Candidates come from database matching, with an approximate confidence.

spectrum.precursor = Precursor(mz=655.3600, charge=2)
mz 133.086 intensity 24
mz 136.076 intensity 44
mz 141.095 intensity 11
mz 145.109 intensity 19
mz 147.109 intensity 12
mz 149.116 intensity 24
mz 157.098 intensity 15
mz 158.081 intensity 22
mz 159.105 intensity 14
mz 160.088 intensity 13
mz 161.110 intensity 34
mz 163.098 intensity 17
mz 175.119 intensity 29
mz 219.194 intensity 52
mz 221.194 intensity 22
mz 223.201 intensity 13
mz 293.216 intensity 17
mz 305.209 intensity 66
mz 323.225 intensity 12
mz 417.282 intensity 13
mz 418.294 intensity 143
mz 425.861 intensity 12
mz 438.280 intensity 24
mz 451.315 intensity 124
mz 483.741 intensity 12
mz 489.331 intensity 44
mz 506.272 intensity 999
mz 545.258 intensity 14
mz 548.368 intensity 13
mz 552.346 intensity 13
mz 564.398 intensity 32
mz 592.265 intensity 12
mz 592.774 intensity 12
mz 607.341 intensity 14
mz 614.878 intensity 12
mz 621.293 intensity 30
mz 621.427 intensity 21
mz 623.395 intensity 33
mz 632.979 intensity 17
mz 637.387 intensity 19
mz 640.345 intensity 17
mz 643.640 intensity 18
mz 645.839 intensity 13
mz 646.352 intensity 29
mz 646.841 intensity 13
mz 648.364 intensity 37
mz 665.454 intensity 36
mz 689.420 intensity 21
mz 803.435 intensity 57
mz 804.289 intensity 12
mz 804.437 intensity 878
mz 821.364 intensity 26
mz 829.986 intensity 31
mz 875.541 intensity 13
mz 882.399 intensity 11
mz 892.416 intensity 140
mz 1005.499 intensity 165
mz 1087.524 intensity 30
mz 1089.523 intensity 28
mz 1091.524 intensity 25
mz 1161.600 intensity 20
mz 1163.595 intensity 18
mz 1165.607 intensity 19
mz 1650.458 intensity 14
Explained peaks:
506.272 → y4
804.437 → b5
418.294 → b1
892.416 → y8
305.209 → whole tag
489.331 → b2
621.293 → y5
646.352 → precursor-H2O²⁺
175.119 → y1
821.364 → y7
689.420 → b4
646.841 → precursor-NH3²⁺
Top hit: [iTRAQ8plex]-LAAEDPSFR
Certainty: moderate, 80%
Competing matches: another sequence or form, very low, 20%
Precursor neutral mass: 1308.705 Da

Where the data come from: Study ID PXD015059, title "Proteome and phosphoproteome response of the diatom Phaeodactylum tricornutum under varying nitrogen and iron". Organism(s): Phaeodactylum tricornutum. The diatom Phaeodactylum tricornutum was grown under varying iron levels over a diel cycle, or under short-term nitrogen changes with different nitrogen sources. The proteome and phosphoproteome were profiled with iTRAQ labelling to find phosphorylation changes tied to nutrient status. The sample: material: cells. Proteolysis was carried out with trypsin. What were the spectra measured on? LTQ Orbitrap Velos.